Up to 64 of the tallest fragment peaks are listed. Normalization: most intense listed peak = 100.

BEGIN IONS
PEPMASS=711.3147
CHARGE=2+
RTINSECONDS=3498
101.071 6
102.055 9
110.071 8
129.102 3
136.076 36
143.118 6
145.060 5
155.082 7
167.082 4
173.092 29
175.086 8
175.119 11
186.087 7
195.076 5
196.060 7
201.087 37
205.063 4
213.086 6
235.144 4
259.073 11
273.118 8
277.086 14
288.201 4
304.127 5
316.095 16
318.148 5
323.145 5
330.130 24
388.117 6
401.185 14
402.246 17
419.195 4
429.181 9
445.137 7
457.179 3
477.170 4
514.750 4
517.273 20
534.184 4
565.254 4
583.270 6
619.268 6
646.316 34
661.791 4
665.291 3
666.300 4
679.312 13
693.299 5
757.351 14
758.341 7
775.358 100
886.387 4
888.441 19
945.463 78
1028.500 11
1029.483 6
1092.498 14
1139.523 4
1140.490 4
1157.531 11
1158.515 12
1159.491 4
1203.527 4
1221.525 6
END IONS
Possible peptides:
1. AEEM[Oxidation]GIEEDNIR (0.99)
Modified residues: oxidation on M4 | Formula: C56H92N16O25S | Error: +0.6 ppm | Cleavages seen: 10 of 11 | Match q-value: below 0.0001 | Measured neutral mass: 1420.615 Da | Residues the ladder does not order: A1-E2
Assignments: {"775.358": "y6", "945.463": "y8", "201.087": "b2", "646.316": "y5", "173.092": "a2", "330.130": "b3", "517.273": "y4", "888.441": "y7", "402.246": "y3", "1092.498": "y9", "277.086": "internal EM[Oxidation]", "757.351": "y6-18", "679.312": "precursor-64^2", "175.119": "y1", "1028.500": "y9-64", "259.073": "internal EM[Oxidation]-18", "102.055": "imm. E", "583.270": "b6-64", "318.148": "internal M[Oxidation]GI", "288.201": "y2", "477.170": "b4", "534.184": "b5", "205.063": "internal M[Oxidation]G", "1203.527": "y10-18"}

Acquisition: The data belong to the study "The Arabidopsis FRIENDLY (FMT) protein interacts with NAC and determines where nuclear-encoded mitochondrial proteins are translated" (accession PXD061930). The sample is from Arabidopsis thaliana. Sample conditions: material: seedlings; time: 8 days growth, 6 h biotin labelling; medium: liquid medium; extract: streptavidin-purified biotinylated proteins, on-bead trypsin digest. Peptides were produced with trypsin as the protease. Source instrument: Q Exactive Plus.